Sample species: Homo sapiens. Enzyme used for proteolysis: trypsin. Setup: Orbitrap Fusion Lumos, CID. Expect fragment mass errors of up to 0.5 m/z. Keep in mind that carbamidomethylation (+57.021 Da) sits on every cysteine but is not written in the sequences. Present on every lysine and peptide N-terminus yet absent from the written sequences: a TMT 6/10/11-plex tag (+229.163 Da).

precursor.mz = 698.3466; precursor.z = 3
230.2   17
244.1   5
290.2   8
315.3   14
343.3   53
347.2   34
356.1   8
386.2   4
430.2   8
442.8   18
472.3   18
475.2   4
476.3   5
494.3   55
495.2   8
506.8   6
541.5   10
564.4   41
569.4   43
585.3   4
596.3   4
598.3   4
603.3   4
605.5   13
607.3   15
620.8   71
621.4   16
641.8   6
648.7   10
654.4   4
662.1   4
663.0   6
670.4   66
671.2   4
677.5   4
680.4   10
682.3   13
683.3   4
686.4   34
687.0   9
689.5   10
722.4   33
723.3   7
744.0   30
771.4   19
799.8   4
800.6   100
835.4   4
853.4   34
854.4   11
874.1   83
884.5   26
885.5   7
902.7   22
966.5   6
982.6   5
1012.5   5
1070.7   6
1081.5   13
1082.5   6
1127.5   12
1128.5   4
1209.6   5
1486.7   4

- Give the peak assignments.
  290.2 y2; 347.2 y3; 386.2 b5++; 430.2 b2; 442.8 b6++; 476.3 y4-H2O; 494.3 y4; 495.2 y4 isotope; 541.5 y9++; 564.4 b8++; 596.3 y10-H2O++; 605.5 y10++; 607.3 y5; 620.8 b9++; 662.1 y11++; 677.5 b10-H2O++; 686.4 b10++; 722.4 y6; 723.3 y6 isotope; 744.0 b11++; 771.4 b5; 800.6 b12++; 835.4 y7-H2O; 853.4 y7; 854.4 y7 isotope; 874.1 b13++; 884.5 b6; 885.5 b6 isotope; 902.7 b14++; 966.5 y8; 1012.5 b7; 1081.5 y9; 1082.5 y9 isotope; 1127.5 b8; 1128.5 b8 isotope; 1209.6 y10; 1486.7 b11

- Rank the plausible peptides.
  EAPEDIQDLMDIFGDR, probability 99%